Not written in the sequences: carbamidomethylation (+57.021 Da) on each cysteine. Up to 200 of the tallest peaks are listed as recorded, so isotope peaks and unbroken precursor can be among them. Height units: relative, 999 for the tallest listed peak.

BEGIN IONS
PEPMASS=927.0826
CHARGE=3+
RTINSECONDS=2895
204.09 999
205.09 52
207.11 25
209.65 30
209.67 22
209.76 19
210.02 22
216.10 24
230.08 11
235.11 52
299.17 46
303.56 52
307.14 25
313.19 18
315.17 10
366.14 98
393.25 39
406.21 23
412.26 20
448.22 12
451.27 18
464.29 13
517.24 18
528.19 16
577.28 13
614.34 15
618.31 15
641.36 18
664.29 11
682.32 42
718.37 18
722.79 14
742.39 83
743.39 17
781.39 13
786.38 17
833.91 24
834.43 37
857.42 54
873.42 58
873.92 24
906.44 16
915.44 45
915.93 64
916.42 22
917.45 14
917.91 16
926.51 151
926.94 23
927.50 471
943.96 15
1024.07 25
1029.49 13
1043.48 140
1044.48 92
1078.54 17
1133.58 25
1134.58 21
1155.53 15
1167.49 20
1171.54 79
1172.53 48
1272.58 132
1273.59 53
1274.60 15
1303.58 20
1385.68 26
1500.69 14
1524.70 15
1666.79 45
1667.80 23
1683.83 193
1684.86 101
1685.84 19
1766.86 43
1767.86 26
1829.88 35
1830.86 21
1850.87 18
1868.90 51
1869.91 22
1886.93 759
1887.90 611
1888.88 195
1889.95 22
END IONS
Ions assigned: y(3) +YLR at 451.27; y(4) +Y at 614.34; y(5) +Q at 742.39; y(6) +D at 857.42; y(8) +GE at 1043.48; y(9) +Q at 1171.54; y(10) +T at 1272.58; y(11) +L at 1385.68; b(3) +LAN at 299.17; b(4) +L at 412.26; b(6) +TQ at 641.36; oxonium HexNAc at 204.09; oxonium HexHexNAc at 366.14; oxonium Hex2HexNAc at 528.19; Y1 2+ at 943.96; Y0 at 1683.83; Y1 at 1886.93; oxonium HexNAc isotope at 205.09; y(5) isotope at 743.39; y(8) isotope at 1044.48; y(10) isotope at 1273.59; y(10) 2nd isotope at 1274.60
Call: LAN[Glycan:HexNAc3Hex3]LTQGEDQYYLR - strong
Modifications: an N-glycan of composition HexNAc3Hex3 on N3
Elemental formula: C116H183N23O55
Explained intensity: 50%
Cleavages seen: 8 of 13
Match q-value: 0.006
Species: Homo sapiens
Neutral mass: 2778.226 Da
Residues the ladder does not order: L1-N3, G7-E8, Y12-R14

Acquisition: The sample was sourced from Homo sapiens. Human aortic valve leaflets from heart transplant donors (controls) and from patients with calcific aortic valve disease, the latter split into noncalcified and calcified regions, were profiled by extracellular matrix proteomics to study hyalectan remodelling. This dataset holds the guanidine hydrochloride (core matrisome) extracts. The enzyme used for digestion was trypsin. Fragment spectra were generated by HCD and measured on Q Exactive HF.